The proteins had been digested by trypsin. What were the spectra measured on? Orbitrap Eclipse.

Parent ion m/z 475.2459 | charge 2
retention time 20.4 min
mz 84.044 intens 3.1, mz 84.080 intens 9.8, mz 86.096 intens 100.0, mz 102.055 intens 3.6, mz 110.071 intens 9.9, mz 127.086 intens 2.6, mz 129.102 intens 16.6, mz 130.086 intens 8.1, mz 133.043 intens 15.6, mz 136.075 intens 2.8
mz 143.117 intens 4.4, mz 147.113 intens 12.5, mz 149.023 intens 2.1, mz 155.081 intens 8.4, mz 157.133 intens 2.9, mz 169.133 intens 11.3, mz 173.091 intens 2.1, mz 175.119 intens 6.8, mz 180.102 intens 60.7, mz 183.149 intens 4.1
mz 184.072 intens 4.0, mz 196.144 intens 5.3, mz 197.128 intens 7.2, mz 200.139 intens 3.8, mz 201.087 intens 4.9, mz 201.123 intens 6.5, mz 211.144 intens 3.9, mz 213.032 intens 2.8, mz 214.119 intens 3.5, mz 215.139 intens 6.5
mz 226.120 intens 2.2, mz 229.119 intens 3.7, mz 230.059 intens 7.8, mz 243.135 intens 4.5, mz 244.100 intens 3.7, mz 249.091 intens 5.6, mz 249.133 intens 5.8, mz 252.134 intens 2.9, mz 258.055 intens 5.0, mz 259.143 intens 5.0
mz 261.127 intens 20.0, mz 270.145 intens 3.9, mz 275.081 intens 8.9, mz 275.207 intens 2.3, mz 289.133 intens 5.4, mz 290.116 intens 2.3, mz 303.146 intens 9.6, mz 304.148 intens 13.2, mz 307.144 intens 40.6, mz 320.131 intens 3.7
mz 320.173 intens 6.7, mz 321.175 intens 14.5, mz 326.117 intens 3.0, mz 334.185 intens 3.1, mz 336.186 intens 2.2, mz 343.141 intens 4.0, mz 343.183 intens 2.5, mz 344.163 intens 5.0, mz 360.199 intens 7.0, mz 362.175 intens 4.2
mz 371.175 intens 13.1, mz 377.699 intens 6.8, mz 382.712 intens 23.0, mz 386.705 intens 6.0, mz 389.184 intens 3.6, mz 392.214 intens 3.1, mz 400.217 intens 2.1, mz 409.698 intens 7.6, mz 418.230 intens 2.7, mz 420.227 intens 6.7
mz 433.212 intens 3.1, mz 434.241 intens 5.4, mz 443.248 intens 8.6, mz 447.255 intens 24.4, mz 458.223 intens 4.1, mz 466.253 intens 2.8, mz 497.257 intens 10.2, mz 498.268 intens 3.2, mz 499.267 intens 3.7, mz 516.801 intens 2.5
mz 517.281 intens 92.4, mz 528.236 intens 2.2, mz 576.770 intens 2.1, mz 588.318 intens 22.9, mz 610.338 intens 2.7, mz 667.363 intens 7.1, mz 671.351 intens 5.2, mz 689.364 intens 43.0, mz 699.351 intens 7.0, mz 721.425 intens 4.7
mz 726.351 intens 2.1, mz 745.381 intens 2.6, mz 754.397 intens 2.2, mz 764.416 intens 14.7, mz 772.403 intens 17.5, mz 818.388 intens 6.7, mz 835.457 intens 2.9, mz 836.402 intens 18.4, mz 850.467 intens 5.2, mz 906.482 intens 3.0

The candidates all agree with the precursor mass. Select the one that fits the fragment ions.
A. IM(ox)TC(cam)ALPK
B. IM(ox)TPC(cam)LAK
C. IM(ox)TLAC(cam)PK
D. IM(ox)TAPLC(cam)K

Result: D, IM(ox)TAPLC(cam)K.

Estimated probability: 99%
What each peak is:
* 147.113 = y1
* 307.144 = y2
* 420.227 = y3
* 517.281 = y4
* 259.143 = y4^2
* 588.318 = y5
* 689.364 = y6
* 836.402 = y7
* 261.127 = b2
* 362.175 = b3
* 433.212 = b4
* 129.102 = y1-H2O
* 130.086 = y1-NH3
* 289.133 = y2-H2O
* 290.116 = y2-NH3
* 499.267 = y4-H2O
* 671.351 = y6-H2O
* 772.403 = y7-CH4SO
* 818.388 = y7-H2O
* 409.698 = y7-H2O^2
* 197.128 = b2-CH4SO
* 344.163 = b3-H2O
* 443.248 = parent-CH4SO^2
* 155.081 = int TA-H2O
* 173.091 = int TA
* 183.149 = int PL-CO
* 211.144 = int PL
* 249.091 = int M(ox)T
* 252.134 = int TAP-H2O
* 270.145 = int TAP
* 371.175 = int PLC(cam)
* 84.080 = imm K-NH3
* 86.096 = imm L/I
* 133.043 = imm C(cam)